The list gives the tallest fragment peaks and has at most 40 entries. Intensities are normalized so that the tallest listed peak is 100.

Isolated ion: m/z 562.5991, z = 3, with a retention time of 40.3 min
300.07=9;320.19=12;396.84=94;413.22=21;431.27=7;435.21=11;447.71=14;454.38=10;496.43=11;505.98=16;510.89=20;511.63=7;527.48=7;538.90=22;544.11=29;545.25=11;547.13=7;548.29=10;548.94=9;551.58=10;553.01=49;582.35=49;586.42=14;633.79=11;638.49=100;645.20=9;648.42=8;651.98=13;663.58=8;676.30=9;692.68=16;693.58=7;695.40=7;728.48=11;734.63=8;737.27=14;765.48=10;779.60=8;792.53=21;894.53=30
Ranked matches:
1. AFKSVDMDPIFMER: very strong
PTMs: none
Chemical formula: C75H116N18O22S2
Monoisotopic mass: 1684.7953 Da
Precursor mass error: -11.7 ppm
Protein: Glutamate-1-semialdehyde 2,1-aminomutase (hemL, P30949)
Residues: 28-41
Order not shown by the fragments: A1-F2, K3-D6, M12-R14
Ion assignments: y6^2 at 396.84, y4 at 582.35, b10^2 at 553.01, b8 at 894.53, y6 at 792.53, b8^2 at 447.71, b9^2 at 496.43, y3 at 435.21, y7^2 at 454.38, b7 at 779.60, y12^2 at 734.63, b6 at 648.42, y5 at 695.40

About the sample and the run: The sample under study is from Bacillus subtilis subsp. subtilis str. 168. Recorded for this sample: strain: 168 trp+; material: cells (intracellular proteins); extract: Arg-C digest; method: LTQ Orbitrap Elite, CID. Fragmented using CID. Expect fragment mass errors of up to 0.5 m/z.